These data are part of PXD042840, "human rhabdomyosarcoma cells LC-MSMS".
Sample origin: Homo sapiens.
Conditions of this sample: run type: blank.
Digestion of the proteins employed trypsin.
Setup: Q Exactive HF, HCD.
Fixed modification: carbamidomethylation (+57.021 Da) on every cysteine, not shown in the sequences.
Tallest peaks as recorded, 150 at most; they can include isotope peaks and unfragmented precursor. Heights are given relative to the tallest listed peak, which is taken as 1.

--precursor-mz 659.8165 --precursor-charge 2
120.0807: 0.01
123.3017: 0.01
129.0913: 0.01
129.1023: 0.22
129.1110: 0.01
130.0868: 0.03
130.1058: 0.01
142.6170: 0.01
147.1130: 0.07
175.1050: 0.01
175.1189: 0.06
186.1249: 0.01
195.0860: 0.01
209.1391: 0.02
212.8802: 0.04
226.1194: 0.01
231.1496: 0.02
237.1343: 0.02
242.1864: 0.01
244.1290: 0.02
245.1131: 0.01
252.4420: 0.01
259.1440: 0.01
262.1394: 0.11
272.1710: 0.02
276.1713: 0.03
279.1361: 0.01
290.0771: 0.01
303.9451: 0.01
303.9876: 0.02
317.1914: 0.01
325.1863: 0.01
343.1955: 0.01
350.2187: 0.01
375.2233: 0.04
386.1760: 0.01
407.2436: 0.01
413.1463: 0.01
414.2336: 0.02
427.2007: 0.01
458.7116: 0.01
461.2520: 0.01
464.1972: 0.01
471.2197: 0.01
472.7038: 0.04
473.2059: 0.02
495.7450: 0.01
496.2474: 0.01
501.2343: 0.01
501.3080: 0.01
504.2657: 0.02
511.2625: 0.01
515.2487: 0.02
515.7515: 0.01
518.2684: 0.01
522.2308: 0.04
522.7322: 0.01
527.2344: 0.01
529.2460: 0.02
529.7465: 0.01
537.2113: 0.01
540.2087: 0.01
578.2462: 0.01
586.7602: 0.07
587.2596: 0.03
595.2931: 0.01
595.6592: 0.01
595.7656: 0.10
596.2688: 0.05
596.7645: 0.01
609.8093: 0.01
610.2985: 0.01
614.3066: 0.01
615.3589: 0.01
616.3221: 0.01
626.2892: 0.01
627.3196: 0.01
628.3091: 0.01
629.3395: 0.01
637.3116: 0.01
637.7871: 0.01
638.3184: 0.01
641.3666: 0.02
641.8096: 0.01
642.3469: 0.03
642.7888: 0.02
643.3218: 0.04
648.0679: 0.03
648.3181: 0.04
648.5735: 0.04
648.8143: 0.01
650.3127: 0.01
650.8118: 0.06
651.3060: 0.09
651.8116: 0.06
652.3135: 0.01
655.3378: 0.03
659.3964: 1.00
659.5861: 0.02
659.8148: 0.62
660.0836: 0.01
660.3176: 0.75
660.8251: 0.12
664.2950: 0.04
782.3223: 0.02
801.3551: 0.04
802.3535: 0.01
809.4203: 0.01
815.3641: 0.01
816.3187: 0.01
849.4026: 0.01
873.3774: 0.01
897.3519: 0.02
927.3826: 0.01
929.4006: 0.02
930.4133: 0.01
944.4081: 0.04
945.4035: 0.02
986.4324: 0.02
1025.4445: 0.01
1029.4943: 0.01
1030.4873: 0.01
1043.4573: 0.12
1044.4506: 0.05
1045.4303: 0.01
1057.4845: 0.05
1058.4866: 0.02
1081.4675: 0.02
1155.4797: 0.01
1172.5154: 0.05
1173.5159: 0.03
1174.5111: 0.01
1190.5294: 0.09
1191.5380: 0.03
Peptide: KFGGQHCEIDK
Match probability: 99%
Calculated mass: 1317.6136 Da
Backbone bonds with an ion: 10 of 10
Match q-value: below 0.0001
Protein match: Urokinase-type plasminogen activator (PLAU, P00749)
Position in protein: 56-66
Residues the ladder does not order: none
Labelled peaks: 120.0807 is imm(F), 129.1023 is y1-18, 130.0868 is y1-17, 130.1058 is y1-18 M+1, 147.1130 is y1, 244.1290 is y2-18, 245.1131 is y2-17, 259.1440 is b2-17, 262.1394 is y2, 276.1713 is b2, 375.2233 is y3, 464.1972 is b8-17^2, 472.7038 is b8^2, 473.2059 is b8^2 M+1, 504.2657 is y4, 518.2684 is b5, 522.2308 is y9^2, 522.7322 is y9^2 M+1, 529.2460 is b9^2, 529.7465 is b9^2 M+1, 578.2462 is b10-17^2, 586.7602 is b10^2, 587.2596 is b10^2 M+1, 595.7656 is y10^2, 596.2688 is y10^2 M+1, 637.3116 is b6-18, 650.8118 is p-18^2, 651.3060 is p-17^2, 651.8116 is p-17^2 M+1, 652.3135 is p-17^2 M+2, 655.3378 is b6, 659.8148 is p^2, 660.3176 is p^2 M+1, 660.8251 is p^2 M+2, 664.2950 is y5, 801.3551 is y6, 802.3535 is y6 M+1, 815.3641 is b7, 927.3826 is b8-17, 929.4006 is y7, 944.4081 is b8, 945.4035 is b8 M+1, 986.4324 is y8, 1025.4445 is y9-18, 1029.4943 is a9, 1043.4573 is y9, 1057.4845 is b9, 1058.4866 is b9 M+1, 1155.4797 is b10-17, 1172.5154 is b10, 1173.5159 is b10 M+1, 1174.5111 is b10 M+2, 1190.5294 is y10, 1191.5380 is y10 M+1